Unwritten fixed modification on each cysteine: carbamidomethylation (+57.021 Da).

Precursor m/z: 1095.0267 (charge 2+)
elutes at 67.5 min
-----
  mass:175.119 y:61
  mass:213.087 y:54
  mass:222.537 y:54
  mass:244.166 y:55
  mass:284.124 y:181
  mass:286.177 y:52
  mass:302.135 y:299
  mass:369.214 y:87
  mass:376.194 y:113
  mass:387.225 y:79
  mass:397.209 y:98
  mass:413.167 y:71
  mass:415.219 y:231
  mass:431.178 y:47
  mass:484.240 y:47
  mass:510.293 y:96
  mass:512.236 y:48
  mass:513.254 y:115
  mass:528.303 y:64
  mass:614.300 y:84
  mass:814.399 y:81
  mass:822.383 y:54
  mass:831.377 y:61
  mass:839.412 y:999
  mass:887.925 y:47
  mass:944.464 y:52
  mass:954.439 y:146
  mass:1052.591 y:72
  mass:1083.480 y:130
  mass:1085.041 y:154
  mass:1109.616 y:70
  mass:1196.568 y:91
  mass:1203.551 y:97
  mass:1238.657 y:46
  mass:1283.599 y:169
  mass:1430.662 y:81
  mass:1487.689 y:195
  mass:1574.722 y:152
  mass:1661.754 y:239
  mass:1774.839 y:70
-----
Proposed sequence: ETALLSSGFSLEDPQTHSNR
Probability: 0.99
Lower-ranked matches: nothing close
Mass error: -0.4 ppm; Share of listed intensity explained: 81%; From protein: Heat shock protein HSP 90-beta (HSP90AB1, P08238); Residues: 660-679; Taxon: Homo sapiens; Measured neutral mass: 2188.039 Da
Peak labels: 175.119 is y1, 376.194 is y3, 513.254 is y4, 614.300 is y5, 839.412 is y7, 954.439 is y8, 1083.480 is y9, 1196.568 is y10, 1283.599 is y11, 1430.662 is y12, 1487.689 is y13, 1574.722 is y14, 1661.754 is y15, 831.377 is y15²⁺, 1774.839 is y16, 887.925 is y16²⁺, 944.464 is y17²⁺, 302.135 is b3, 415.219 is b4, 528.303 is b5, 822.383 is y7-NH3, 213.087 is b2-H2O, 284.124 is b3-H2O, 397.209 is b4-H2O, 510.293 is b5-H2O, 387.225 is a4, 286.177 is TAL internal

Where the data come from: Taxon: Homo sapiens. Sample details: material: bladder tissue; method: LC-MS/MS, Q Exactive HF. Fragmented using HCD.